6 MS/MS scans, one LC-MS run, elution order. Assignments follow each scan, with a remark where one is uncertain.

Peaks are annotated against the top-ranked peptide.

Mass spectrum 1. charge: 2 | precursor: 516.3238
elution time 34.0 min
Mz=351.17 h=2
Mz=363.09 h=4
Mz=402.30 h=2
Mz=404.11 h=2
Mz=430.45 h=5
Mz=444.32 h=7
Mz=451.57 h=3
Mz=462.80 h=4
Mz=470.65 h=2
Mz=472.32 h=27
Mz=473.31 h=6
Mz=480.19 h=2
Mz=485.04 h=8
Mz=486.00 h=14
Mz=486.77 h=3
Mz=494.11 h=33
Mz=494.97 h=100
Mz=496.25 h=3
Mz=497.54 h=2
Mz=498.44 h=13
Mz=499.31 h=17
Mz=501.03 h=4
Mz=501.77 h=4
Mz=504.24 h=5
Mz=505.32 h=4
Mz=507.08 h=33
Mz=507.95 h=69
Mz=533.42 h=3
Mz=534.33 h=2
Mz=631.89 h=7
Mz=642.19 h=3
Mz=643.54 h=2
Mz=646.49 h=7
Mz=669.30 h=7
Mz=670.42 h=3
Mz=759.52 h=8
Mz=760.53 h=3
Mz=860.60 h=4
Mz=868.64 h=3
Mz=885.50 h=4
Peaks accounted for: 402.30 (y3 +RVK) | 533.42 (y4 +M) | 646.49 (y5 +L) | 759.52 (y6 +I) | 860.60 (y7 +T) | 499.31 (b4) | 885.50 (b7 +MRV) | 507.08 (precursor-H2O^2) | 760.53 (y6 iso1)
Interpretation: [+43.0058]-KTILMRVK
Reliability: 45%
Other possibilities: K[+43.0058]TILMRVK [40%]
Protein's organism: Bacillus subtilis

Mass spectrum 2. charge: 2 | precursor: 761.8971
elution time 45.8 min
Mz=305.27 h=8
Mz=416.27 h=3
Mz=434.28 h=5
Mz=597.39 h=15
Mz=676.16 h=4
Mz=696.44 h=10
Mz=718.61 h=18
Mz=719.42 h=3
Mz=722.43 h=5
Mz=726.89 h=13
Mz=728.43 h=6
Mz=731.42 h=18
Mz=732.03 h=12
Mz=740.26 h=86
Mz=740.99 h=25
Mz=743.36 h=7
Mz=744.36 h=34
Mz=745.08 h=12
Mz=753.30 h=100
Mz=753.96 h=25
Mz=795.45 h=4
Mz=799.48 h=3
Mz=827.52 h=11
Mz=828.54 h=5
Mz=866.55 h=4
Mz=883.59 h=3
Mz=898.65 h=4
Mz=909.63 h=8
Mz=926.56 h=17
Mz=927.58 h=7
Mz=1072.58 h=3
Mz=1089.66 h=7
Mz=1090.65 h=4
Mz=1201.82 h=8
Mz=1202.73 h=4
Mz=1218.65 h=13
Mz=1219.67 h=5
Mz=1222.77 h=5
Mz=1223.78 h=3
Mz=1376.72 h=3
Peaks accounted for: 305.27 (y3 +GTK) | 434.28 (y4 +E) | 597.39 (y5 +Y) | 696.44 (y6 +V) | 795.45 (y7 +V) | 866.55 (y8 +A) | 1222.77 (y12) | 728.43 (b7) | 827.52 (b8 +V) | 926.56 (b9 +V) | 1089.66 (b10 +Y) | 1218.65 (b11 +E) | 1376.72 (b13 +GT) | 416.27 (y4-H2O) | 909.63 (b9-NH3) | 1072.58 (b10-NH3) | 799.48 (a8) | 898.65 (a9) | 753.30 (precursor-H2O^2) | 828.54 (b8 iso1) | 927.58 (b9 iso1) | 1090.65 (b10 iso1) | 1219.67 (b11 iso1) | 1223.78 (y12 iso1)
Interpretation: [+43.0058]-RTPASTAVVYEGTK
Reliability: 75%

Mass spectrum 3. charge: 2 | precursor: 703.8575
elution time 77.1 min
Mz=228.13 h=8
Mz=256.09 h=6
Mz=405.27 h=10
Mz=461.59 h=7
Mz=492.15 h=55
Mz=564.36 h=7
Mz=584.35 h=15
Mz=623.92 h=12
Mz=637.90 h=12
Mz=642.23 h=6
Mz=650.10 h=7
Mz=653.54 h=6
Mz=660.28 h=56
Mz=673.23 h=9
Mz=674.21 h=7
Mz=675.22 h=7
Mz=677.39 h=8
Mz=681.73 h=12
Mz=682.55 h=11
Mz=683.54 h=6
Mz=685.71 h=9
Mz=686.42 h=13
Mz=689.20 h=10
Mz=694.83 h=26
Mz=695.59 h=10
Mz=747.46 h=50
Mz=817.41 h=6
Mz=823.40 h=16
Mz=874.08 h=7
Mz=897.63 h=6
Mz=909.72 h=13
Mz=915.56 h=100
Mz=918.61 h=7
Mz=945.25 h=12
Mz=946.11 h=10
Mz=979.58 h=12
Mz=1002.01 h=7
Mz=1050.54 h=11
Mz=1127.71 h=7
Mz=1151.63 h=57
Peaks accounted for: 492.15 (y4) | 660.28 (y6 +PA) | 823.40 (y7 +Y) | 979.58 (y8 +R) | 1050.54 (y9 +A) | 1151.63 (y10 +T) | 256.09 (b2 +[+57.0215]-VV) | 584.35 (b5 +TAR) | 747.46 (b6 +Y) | 915.56 (b8 +PA) | 1127.71 (b10 +PD) | 564.36 (b10^2) | 637.90 (b11^2 +F) | 642.23 (y6-H2O) | 897.63 (b8-H2O) | 228.13 (a2) | 694.83 (precursor-H2O^2)
Interpretation: [+57.0215]-VVTARYPAPDFN
Reliability: 70%

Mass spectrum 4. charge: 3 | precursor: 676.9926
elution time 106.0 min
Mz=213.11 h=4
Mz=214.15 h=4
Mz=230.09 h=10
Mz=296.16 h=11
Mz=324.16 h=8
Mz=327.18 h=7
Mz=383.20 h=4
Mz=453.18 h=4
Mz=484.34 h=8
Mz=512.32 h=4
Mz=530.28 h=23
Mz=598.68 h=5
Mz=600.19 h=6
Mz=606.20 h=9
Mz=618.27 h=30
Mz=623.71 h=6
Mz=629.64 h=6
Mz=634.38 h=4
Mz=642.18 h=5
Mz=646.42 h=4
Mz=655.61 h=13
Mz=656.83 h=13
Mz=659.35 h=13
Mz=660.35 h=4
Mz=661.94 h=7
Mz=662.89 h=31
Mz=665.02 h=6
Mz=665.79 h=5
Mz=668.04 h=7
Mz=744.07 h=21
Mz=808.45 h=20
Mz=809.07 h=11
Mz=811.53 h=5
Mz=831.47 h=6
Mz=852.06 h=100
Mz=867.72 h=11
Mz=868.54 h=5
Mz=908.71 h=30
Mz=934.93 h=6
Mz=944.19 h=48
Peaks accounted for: 744.07 (y14^2) | 808.45 (y15^2 +E) | 852.06 (y16^2 +S) | 908.71 (y17^2 +L) | 606.20 (y17^3) | 944.19 (y18^2 +A) | 214.15 (b2 +[+43.0058]-VA) | 327.18 (b3 +L) | 230.09 (y2-H2O)
Interpretation: [+43.0058]-VALSEMQDFAAGTSSRSTK
Reliability: 35%

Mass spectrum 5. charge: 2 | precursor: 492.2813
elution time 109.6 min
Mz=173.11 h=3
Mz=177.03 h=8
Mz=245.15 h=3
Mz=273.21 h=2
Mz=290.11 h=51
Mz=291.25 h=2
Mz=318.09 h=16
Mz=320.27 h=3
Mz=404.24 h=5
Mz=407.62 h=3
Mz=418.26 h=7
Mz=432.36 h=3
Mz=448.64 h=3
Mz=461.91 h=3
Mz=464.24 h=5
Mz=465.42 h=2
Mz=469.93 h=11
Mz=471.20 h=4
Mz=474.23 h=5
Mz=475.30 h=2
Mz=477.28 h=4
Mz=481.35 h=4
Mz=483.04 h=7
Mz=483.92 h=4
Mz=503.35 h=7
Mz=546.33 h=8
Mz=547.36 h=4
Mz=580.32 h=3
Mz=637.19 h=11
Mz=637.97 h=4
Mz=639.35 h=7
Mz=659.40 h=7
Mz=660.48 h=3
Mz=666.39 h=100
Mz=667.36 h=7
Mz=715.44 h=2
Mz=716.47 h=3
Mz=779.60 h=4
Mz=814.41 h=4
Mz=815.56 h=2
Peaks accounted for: 404.24 (y4) | 503.35 (y5 +V) | 666.39 (y6 +Y) | 779.60 (y7 +I) | 318.09 (b2 +[+57.0215]-FI) | 481.35 (b3 +Y) | 580.32 (b4 +V) | 667.36 (b5 +S) | 177.03 (a1) | 290.11 (a2) | 639.35 (a5)
Interpretation: [+57.0215]-FIYVSLGK
Reliability: 70%

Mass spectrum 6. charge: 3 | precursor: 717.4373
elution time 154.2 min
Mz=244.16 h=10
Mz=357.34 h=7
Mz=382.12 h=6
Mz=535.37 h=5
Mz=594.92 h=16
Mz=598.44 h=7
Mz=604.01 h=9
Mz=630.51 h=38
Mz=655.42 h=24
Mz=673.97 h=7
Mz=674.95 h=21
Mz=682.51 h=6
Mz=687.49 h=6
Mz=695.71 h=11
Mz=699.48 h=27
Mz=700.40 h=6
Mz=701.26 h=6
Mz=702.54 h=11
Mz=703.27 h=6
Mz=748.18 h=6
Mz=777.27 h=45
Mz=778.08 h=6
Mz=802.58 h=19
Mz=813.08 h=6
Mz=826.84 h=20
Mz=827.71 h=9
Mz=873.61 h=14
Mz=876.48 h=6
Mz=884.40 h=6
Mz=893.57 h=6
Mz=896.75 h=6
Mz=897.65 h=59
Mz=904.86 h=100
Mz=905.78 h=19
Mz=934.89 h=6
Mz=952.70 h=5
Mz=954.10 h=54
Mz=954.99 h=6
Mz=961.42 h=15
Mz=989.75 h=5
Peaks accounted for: 244.16 (y2 +PK) | 357.34 (y3 +L) | 598.44 (y5 +QI) | 655.42 (y6 +G) | 802.58 (y7 +F) | 873.61 (y8 +A) | 893.57 (b8) | 604.01 (b11^2 +IVT) | 674.95 (b13^2 +AA) | 777.27 (b15^2 +FG) | 897.65 (b17^2 +QI) | 954.10 (b18^2 +L) | 876.48 (b8-NH3) | 594.92 (b11-H2O^2) | 630.51 (b12-H2O^2)
Interpretation: [+43.0058]-VLALKPDLIVTAAFGQILPK
Reliability: 35%

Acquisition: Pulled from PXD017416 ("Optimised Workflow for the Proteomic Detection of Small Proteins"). Biological source: Bacillus subtilis subsp. subtilis str. 168. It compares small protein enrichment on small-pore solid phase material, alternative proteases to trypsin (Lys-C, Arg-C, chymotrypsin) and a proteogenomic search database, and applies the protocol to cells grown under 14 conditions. Recorded for this sample: strain: 168 trp+; material: cells; extract: Lys-C digest; method: LTQ Orbitrap Elite, CID. Cleavage enzyme: trypsin. The spectra were recorded with CID fragmentation. Fragments were measured at unit resolution, so match them within 0.5 m/z.